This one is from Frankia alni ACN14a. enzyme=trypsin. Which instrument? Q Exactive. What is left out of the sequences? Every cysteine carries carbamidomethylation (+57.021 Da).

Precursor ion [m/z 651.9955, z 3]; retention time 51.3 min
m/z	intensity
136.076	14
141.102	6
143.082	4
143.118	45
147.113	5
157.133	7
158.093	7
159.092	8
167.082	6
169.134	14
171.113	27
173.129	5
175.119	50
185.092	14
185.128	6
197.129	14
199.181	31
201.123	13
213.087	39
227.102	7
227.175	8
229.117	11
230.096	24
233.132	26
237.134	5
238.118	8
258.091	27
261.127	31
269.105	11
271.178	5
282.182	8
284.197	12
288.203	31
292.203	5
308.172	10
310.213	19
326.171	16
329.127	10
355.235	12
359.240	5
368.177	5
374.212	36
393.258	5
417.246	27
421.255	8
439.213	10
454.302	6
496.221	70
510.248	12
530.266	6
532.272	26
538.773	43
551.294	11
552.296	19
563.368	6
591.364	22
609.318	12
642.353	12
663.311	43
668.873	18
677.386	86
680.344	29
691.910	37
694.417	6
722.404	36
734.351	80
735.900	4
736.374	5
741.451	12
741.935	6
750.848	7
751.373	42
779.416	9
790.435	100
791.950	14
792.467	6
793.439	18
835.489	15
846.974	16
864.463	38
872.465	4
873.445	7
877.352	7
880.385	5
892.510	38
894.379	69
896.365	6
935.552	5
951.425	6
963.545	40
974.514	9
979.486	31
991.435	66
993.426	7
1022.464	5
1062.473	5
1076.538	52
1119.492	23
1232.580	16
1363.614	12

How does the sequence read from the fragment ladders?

The neutral mass of the precursor (m/z 651.9955, 3+) is 1952.965 Da.

y ladder, starting at 19.018 for water plus a proton, read from the C-terminus:
y1 175.119: +156.101 = R
y2 288.203: +113.084 = L/I
y3 417.246: +129.043 = E
y4 532.272: +115.026 = D
y5 663.311: +131.039 = M
y6 734.351: +71.040 = A
y7 894.379: +160.028 = C(+57.02)
y8 991.435: +97.056 = P
y9 1062.473: +71.038 = A
y10 1119.492: +57.019 = G
y11 1232.580: +113.088 = L/I
y12 1363.614: +131.034 = M
Intact peptide (MH+) less the final y ion: 590.36 = unidentified residues

The b ladder begins at 1.007 (a proton) and is read from the N-terminus:
b2 171.113: +170.106 = tentatively A + V, or G + L/I, order unknown
b3 284.197: +113.084 = L/I
b4 355.235: +71.038 = A
b5 454.302: +99.067 = V
b6 591.364: +137.062 = H
b7 722.404: +131.040 = M
b8 835.489: +113.085 = L/I
b9 892.510: +57.021 = G
b10 963.545: +71.035 = A

Combined: [170.106 Da]LAVHMLGAPCAMDELR. These steps give only the mass of each gap. Each L may be isoleucine.

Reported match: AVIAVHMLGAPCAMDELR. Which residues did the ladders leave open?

AV accounts for the 170.106 gap (calc. 170.106).
Total: 1952.963 Da calculated, 1952.965 Da from the precursor.

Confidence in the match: 0.99
Peak labels: a(2) 143.118, internal-IA-CO 157.133, y(1)-NH3 158.093, b(2) 171.113, y(1) 175.119, internal-IA 185.128, internal-PC-CO 230.096, internal-VH 237.134, internal-PC 258.091, internal-HM 269.105, y(2)-NH3 271.178, b(3) 284.197, y(2) 288.203, internal-AVH 308.172, internal-APC 329.127, b(4) 355.235, internal-VHM 368.177, y(3) 417.246, internal-IAVH 421.255, internal-AVHM 439.213, b(5) 454.302, y(8)^2+ 496.221, y(4) 532.272, a(6) 563.368, b(6) 591.364, y(5) 663.311, b(7) 722.404, y(6) 734.351, y(13)^2+ 750.848, b(8) 835.489, y(7)-NH3 877.352, b(9) 892.510, y(7) 894.379, a(10) 935.552, b(10) 963.545, y(8) 991.435, y(9) 1062.473, y(10) 1119.492, y(11) 1232.580, y(12) 1363.614